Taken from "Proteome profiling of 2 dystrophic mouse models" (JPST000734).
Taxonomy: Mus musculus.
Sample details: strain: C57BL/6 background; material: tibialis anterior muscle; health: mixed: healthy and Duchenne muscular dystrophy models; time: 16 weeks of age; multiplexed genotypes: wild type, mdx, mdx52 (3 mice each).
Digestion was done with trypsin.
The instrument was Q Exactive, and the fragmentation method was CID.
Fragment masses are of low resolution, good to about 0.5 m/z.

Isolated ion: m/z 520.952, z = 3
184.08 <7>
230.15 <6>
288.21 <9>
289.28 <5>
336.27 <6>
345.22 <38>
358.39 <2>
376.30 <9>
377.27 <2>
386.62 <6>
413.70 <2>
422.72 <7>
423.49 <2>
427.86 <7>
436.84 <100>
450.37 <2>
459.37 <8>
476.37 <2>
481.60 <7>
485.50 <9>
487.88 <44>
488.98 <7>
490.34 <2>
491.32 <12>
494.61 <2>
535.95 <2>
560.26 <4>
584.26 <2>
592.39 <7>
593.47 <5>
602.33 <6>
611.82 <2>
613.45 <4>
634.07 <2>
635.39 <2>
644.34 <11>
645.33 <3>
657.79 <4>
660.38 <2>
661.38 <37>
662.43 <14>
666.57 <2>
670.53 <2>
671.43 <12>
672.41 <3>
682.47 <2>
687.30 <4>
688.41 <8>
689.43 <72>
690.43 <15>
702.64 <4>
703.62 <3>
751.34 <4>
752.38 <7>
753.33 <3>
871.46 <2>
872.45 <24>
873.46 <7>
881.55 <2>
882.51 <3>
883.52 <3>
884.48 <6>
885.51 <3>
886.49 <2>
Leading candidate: [+229.1629]-HGGYK[+100.0160]PTDK[+229.1629] (90%)
PTMs: a TMT 6/10/11-plex tag on the N-terminus, succinylation on K5 and a TMT 6/10/11-plex tag on K9
Share of listed intensity explained: 55%
Bond coverage: 5 of 8
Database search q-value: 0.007
Source protein: Creatine kinase M-type (Ckm, P07310)
Position in protein: 97-105
Taxon: Mus musculus
Precursor neutral mass: 1559.834 Da
Order taken from the database: H1-Y4
Peak labels:
184.08 <7> (?)
230.15 <6> (?)
288.21 <9> (?)
289.28 <5> (?)
336.27 <6> (?)
345.22 <38> (y4^2)
358.39 <2> (?)
376.30 <9> (y1)
377.27 <2> (y1 iso1)
386.62 <6> (?)
413.70 <2> (?)
422.72 <7> (?)
423.49 <2> (?)
427.86 <7> (?)
436.84 <100> (b5^2)
450.37 <2> (?)
459.37 <8> (y5^2)
476.37 <2> (?)
481.60 <7> (?)
485.50 <9> (b6^2)
487.88 <44> (?)
488.98 <7> (?)
490.34 <2> (?)
491.32 <12> (y2)
494.61 <2> (?)
535.95 <2> (b7^2)
560.26 <4> (?)
584.26 <2> (?)
592.39 <7> (y3)
593.47 <5> (?)
602.33 <6> (?)
611.82 <2> (?)
613.45 <4> (?)
634.07 <2> (?)
635.39 <2> (?)
644.34 <11> (b4)
645.33 <3> (b4 iso1)
657.79 <4> (?)
660.38 <2> (?)
661.38 <37> (?)
662.43 <14> (?)
666.57 <2> (?)
670.53 <2> (?)
671.43 <12> (y4-H2O)
672.41 <3> (?)
682.47 <2> (?)
687.30 <4> (?)
688.41 <8> (?)
689.43 <72> (y4)
690.43 <15> (y4 iso1)
702.64 <4> (?)
703.62 <3> (?)
751.34 <4> (?)
752.38 <7> (?)
753.33 <3> (?)
871.46 <2> (?)
872.45 <24> (b5)
873.46 <7> (b5 iso1)
881.55 <2> (?)
882.51 <3> (?)
883.52 <3> (?)
884.48 <6> (?)
885.51 <3> (?)
886.49 <2> (?)